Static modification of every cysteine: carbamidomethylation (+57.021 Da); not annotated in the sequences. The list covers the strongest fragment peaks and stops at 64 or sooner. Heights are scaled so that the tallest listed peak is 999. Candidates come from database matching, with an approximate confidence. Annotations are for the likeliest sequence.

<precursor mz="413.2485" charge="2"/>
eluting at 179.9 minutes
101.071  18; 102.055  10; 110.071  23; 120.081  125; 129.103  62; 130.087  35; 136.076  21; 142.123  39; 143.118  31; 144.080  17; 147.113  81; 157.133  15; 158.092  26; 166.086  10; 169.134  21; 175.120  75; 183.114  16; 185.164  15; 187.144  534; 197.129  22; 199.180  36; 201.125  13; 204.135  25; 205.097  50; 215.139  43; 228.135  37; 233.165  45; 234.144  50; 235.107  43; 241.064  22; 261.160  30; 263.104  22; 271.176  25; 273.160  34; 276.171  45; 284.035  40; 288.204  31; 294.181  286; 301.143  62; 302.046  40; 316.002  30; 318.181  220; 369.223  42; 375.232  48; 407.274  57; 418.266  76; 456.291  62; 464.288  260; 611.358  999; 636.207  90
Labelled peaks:
147.113 y1 +K
294.181 y2 +F
464.288 y4 +GL
611.358 y5 +F
215.139 b2 +TI
129.103 y1-H2O
130.087 y1-NH3
276.171 y2-H2O
197.129 b2-H2O
187.144 a2
205.097 int FG
233.165 int IF-CO
261.160 int IF
318.181 int IFG
120.081 immonium F
Candidate: TIFGLFK
Probability: 40%
Other possibilities: TLFGIFK (confidence 40%)
The I/L forms fit the peaks equally well.
Neutral mass: 824.482 Da

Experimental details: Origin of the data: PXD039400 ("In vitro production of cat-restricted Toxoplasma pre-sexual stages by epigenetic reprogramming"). The study covers Homo sapiens and Toxoplasma gondii RH. Recorded for this sample: strain: RH AP2XII-1 mAID / AP2XI-2 mAID; material: infected human foreskin fibroblast cells; genotype: AP2XII-1 and AP2XI-2 conditional double knockdown (auxin-inducible degron); treatment: indole-3-acetic acid (AP2 depletion); time: 48 h; medium: DMEM with 10% fetal bovine serum. Digestion was done with trypsin. The mass spectrometer used for acquisition was Q Exactive HF.